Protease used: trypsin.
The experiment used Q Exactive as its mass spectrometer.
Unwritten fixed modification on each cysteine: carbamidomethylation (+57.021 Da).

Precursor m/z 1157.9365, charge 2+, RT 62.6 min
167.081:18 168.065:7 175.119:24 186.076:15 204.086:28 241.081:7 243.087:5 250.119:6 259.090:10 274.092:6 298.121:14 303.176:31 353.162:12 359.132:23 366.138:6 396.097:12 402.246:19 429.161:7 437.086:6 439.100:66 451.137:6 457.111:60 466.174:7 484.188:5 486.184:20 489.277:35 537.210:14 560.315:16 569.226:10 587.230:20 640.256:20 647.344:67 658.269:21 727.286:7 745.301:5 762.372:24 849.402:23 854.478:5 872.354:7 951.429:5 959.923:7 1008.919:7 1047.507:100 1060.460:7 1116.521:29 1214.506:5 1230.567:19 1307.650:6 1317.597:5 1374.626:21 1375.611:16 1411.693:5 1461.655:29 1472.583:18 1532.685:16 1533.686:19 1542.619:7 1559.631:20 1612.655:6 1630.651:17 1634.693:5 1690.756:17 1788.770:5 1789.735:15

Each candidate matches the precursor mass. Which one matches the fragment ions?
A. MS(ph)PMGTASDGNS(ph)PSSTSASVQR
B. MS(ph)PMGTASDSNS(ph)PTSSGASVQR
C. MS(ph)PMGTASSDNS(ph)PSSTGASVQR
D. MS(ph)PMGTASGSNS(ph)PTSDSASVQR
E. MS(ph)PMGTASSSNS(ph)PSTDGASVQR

MS(ph)PMGTASGSNS(ph)PTSDSASVQR, choice D. How many b and y ions match? 12 for A, 11 for B, 11 for C, 15 for D and 11 for E.

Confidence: very strong
Peaks accounted for:
y1	175.119
y2	303.176
y3	402.246
y4	489.277
y5	560.315
y6	647.344
y7	762.372
y8	849.402
y10	1047.507
y11	1214.506
y14	1472.583
y15	1559.631
y16	1630.651
y20^2	1008.919
b3	396.097
y11-H3PO4	1116.521
y12-H3PO4	1230.567
y13-H3PO4	1317.597
y14-H3PO4	1374.626
y15-H3PO4	1461.655
y15-NH3	1542.619
y16-H3PO4	1532.685
y16-H2O	1612.655
y18-H3PO4	1690.756
y20-H3PO4^2	959.923
b3-H3PO4	298.121
b4-H3PO4	429.161
b5-H3PO4	486.184
b6-H3PO4	587.230
b7-H3PO4	658.269
b8-H3PO4	745.301
y16-H3PO4 iso1	1533.686